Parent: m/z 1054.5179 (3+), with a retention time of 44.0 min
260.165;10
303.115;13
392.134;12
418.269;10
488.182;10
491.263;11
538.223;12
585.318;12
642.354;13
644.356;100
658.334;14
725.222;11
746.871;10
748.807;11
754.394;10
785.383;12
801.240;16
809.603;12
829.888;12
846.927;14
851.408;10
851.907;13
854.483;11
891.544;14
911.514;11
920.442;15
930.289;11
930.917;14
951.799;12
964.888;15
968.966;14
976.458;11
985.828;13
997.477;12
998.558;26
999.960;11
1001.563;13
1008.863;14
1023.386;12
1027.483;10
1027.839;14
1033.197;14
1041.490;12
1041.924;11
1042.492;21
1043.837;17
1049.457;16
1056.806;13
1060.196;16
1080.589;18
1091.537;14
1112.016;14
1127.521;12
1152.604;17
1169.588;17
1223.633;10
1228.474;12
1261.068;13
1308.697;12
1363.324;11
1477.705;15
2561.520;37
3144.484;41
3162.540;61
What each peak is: 418.269 y4; 491.263 b9++; 585.318 y12++; 644.356 y6; 754.394 b7; 851.408 b8-NH3; 851.907 b16-NH3++; 911.514 y9; 998.558 y10; 1041.490 y20++; 1080.589 b10; 1152.604 y12-NH3
Possible sequences:
  HLDALGFNLVGYGC[Carbamidomethyl]TTC[Carbamidomethyl]IGNSGPLPEAISK - high
PTMs: carbamidomethylation on C14 and carbamidomethylation on C17
Theoretical neutral mass: 3160.5322 Da
Error: -0.1 ppm
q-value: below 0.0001
Precursor neutral mass: 3160.532 Da
Order not fixed by the main ion series: H1-F7, N8-L9, G11-I18, G19-N20, G22-L24, P25-E26, A27-K30

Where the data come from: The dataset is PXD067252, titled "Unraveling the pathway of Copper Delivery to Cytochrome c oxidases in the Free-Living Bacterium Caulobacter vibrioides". The sample is from Caulobacter vibrioides NA1000. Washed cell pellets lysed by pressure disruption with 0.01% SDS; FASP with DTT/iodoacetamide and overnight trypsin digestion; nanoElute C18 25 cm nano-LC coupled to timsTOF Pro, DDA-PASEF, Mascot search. Experimental condition: strain: NA1000; material: whole cells. The protease here was trypsin. Instrument used: timsTOF Pro.